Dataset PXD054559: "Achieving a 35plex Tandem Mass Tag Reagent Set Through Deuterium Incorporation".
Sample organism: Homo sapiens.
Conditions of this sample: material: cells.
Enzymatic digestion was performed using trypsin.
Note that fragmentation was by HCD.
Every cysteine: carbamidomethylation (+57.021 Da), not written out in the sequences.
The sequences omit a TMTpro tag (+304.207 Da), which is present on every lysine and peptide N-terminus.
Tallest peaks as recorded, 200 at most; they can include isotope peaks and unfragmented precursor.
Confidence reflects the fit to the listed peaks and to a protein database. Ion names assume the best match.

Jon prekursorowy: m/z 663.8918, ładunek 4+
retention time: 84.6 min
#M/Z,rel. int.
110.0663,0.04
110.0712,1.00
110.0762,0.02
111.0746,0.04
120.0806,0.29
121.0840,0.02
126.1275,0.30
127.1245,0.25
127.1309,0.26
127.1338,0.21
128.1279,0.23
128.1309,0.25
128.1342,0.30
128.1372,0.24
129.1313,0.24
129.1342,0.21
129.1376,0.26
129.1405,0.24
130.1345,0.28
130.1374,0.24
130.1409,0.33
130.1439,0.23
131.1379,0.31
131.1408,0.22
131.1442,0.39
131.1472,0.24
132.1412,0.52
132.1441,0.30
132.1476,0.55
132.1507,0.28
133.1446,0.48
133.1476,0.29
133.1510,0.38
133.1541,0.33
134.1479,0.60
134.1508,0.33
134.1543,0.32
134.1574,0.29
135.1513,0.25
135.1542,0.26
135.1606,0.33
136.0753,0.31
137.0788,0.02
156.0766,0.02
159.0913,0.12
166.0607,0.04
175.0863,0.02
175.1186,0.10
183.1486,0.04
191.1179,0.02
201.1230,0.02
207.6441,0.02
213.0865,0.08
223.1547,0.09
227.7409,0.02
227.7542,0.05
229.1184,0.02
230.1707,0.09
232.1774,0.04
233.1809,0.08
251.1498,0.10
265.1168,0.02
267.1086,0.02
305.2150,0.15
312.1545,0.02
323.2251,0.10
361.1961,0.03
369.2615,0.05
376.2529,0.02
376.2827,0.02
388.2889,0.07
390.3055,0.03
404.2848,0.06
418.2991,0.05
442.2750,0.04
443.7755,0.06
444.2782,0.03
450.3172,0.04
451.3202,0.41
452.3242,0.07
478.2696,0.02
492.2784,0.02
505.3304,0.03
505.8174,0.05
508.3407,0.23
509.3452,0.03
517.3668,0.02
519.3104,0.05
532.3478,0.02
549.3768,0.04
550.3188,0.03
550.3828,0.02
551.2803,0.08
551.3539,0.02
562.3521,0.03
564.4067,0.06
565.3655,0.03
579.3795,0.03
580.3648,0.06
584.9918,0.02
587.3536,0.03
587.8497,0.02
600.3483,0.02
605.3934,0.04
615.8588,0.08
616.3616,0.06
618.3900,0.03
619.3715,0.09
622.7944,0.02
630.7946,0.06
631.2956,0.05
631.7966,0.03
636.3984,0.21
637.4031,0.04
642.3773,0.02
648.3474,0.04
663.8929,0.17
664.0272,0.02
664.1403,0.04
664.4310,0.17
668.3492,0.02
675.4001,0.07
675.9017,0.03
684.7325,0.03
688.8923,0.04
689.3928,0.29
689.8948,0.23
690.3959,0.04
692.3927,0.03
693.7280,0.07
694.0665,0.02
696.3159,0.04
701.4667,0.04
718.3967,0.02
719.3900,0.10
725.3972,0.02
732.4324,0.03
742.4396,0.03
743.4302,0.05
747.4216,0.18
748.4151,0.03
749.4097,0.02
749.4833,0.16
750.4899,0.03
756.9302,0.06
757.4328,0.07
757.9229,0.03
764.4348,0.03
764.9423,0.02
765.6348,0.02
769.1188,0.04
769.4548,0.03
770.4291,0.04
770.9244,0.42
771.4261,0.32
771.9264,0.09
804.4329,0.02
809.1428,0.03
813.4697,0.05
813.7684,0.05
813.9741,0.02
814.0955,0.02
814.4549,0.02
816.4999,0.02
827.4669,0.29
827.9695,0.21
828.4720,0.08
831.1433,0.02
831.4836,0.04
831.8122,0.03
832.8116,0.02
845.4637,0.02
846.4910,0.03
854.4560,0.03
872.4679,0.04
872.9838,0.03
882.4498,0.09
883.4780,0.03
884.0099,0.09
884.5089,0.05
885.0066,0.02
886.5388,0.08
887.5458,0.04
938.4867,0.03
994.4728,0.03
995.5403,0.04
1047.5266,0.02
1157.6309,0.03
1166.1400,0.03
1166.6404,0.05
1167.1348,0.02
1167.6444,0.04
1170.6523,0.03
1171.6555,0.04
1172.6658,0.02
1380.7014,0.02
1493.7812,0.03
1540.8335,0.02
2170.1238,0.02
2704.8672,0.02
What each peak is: [(110.07, "imm H"), (134.15, "reporter"), (132.15, "reporter"), (132.14, "reporter"), (133.14, "reporter"), (770.92, "b7^2+"), (451.32, "y1"), (131.14, "reporter"), (133.15, "reporter"), (135.16, "reporter"), (130.14, "reporter"), (134.15, "reporter"), (133.15, "reporter"), (771.43, "b7^2+ iso1"), (134.15, "reporter"), (131.14, "reporter"), (136.08, "imm Y"), (126.13, "reporter"), (128.13, "reporter"), (132.14, "reporter"), (120.08, "imm F"), (689.39, "b6^2+"), (134.16, "reporter"), (133.15, "reporter"), (827.47, "b8^2+"), (130.13, "reporter"), (132.15, "reporter"), (127.13, "reporter"), (129.14, "reporter"), (135.15, "reporter"), (135.15, "reporter"), (128.13, "reporter"), (127.12, "reporter"), (131.15, "reporter"), (129.14, "reporter"), (129.13, "reporter"), (130.14, "reporter"), (128.14, "reporter"), (128.13, "reporter"), (508.34, "y2"), (689.89, "b6^2+ iso1"), (130.14, "reporter"), (131.14, "reporter"), (129.13, "reporter"), (827.97, "b8^2+ iso1"), (127.13, "reporter"), (636.40, "y3"), (663.89, "parent^4+"), (749.48, "y4"), (305.22, "whole tag"), (159.09, "imm W"), (251.15, "internal IH"), (771.93, "b7^2+ iso2"), (884.01, "b9^2+"), (223.15, "internal IH-CO"), (619.37, "y3-NH3"), (886.54, "y5"), (828.47, "b8^2+ iso2"), (615.86, "b5^2+"), (452.32, "y1 iso1"), (443.78, "y5^2+"), (616.36, "b5^2+ iso1"), (884.51, "b9^2+ iso1"), (369.26, "b1^2+"), (505.82, "b3^2+"), (111.07, "imm H iso1"), (664.14, "parent^4+ iso1"), (690.40, "b6^2+ iso2"), (887.55, "y5 iso1"), (637.40, "y3 iso1"), (587.35, "b4^2+"), (509.35, "y2 iso1"), (750.49, "y4 iso1"), (618.39, "y3-H2O"), (444.28, "y5^2+ iso1"), (137.08, "imm Y iso1"), (1540.83, "b7"), (121.08, "imm F iso1"), (885.01, "b9^2+ iso2"), (587.85, "b4^2+ iso1")]
Match: KWSYGFYLIHLQGK
Probability correct: 99%
Other candidates: -
Formula: C110[13C]21H197N23[15N]6O28
Monoisotopic mass: 2651.5409 Da
Mass error: -1.1 ppm
Share of listed intensity explained: 79%
Backbone bonds with an ion: 12 of 13
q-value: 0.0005
Order not shown by the fragments: W2-S3